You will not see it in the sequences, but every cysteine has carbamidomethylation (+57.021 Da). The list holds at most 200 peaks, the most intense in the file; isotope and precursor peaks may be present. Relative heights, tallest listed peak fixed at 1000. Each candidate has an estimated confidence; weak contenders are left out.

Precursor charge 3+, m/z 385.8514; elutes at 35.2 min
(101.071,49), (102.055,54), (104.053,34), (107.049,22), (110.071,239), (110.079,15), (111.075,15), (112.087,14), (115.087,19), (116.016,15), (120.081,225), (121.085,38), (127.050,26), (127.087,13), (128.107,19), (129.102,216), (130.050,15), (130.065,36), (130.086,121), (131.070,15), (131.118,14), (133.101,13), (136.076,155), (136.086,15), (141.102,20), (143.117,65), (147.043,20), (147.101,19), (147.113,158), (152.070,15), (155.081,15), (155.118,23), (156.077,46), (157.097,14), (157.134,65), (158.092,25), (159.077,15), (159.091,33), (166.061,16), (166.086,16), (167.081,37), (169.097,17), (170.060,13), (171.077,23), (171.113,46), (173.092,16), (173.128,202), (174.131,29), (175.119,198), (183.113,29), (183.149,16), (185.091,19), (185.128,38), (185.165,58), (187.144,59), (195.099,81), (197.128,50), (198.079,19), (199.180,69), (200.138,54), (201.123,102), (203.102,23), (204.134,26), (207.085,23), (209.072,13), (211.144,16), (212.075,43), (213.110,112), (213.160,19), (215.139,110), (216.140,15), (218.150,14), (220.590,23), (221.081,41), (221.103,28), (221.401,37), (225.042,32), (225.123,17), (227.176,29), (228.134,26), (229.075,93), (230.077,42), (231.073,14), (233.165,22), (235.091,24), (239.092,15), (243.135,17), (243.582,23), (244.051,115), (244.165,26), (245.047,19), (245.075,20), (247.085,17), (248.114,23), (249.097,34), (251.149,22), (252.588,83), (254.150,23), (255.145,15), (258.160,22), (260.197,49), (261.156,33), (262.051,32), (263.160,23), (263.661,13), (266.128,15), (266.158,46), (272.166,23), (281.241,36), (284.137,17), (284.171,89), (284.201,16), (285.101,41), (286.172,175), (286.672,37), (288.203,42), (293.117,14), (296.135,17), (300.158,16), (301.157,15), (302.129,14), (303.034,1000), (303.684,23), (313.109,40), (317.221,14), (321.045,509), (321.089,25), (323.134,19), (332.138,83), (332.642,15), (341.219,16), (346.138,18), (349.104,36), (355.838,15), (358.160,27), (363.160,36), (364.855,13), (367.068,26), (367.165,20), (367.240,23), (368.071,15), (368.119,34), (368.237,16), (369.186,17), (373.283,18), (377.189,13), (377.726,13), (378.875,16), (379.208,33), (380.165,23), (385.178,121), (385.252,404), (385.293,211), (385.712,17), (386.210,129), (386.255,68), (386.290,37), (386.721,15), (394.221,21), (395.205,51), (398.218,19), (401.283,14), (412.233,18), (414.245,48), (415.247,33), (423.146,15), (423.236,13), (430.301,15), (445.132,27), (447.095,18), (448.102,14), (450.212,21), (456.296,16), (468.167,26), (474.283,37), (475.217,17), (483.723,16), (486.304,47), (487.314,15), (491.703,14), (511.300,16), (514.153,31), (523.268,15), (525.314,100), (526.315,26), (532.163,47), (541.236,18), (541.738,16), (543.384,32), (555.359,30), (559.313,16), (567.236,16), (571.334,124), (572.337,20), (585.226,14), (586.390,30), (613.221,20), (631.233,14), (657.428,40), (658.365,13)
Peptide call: HM[Oxidation]CSVLQHK
Reliability: 0.90
Modified residues: oxidation on M2
Formula: C47H78N16O14S2
Mass error: -0.1 ppm
Bonds covered: 7 of 8
Source protein: Leucine-rich repeat flightless-interacting protein 2 (LRRFIP2, Q9Y608)
Residues: 433-441
Species: Homo sapiens
Precursor neutral mass: 1154.532 Da
Residues the ladder does not order: H1-M2
Annotated peaks: 101.07 imm(Q); 104.05 imm(M); 110.07 imm(H); 111.08 imm(H)+i; 129.10 y1-H2O; 130.09 y1-NH3; 147.11 y1; 221.10 b2-CH4SO; 263.16 y4^2; 263.66 y4^2+i; 266.16 y2-H2O; 284.17 y2; 285.10 b2; 394.22 y3-H2O; 395.21 y3-NH3; 412.23 y3; 445.13 b3; 468.17 b4-CH4SO; 514.15 b4-H2O; 525.31 y4; 526.32 y4+i; 532.16 b4; 567.24 b5-CH4SO; 613.22 b5-H2O; 631.23 b5

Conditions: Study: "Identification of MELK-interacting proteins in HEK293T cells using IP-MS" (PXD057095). The sample was taken from Homo sapiens. Experimental condition: strain: HEK293T; material: cell lysate; extract: anti-FLAG immunoprecipitate, 3×FLAG peptide eluate; time: 48 h after transfection. Digestion was done with trypsin. Recorded with HCD fragmentation (instrument: Q Exactive HF).